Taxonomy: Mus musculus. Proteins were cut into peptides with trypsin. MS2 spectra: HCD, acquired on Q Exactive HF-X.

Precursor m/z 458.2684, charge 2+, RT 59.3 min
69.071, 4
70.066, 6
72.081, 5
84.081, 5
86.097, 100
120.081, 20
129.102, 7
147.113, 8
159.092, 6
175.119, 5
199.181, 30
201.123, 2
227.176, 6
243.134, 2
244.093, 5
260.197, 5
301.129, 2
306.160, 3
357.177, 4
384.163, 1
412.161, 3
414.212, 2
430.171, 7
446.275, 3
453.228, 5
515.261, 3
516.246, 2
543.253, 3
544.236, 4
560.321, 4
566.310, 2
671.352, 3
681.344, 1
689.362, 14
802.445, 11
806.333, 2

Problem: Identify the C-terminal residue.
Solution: Residue: lysine (K).

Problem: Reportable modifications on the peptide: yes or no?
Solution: Nope.

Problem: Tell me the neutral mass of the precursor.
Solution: That works out to 914.522 Da: (m/z − 1.00728) × 2.

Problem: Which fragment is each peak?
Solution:
147.113 → y1 +K
260.197 → y2 +L
446.275 → y3 +W
560.321 → y4 +N
689.362 → y5 +E
802.445 → y6 +L
227.176 → b2 +IL
129.102 → y1-H2O
671.352 → y5-H2O
199.181 → a2
243.134 → internal LE
244.093 → internal EN
301.129 → internal NW
357.177 → internal LEN
412.161 → internal ENW-H2O
414.212 → internal NWL
430.171 → internal ENW
543.253 → internal LENW
84.081 → K-NH3 immonium
86.097 → L/I immonium
159.092 → W immonium

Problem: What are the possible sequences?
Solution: ILENWLK
Posterior probability: 0.99
Competing matches: none found

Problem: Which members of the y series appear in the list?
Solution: y1, y2, y3, y4, y5 and y6.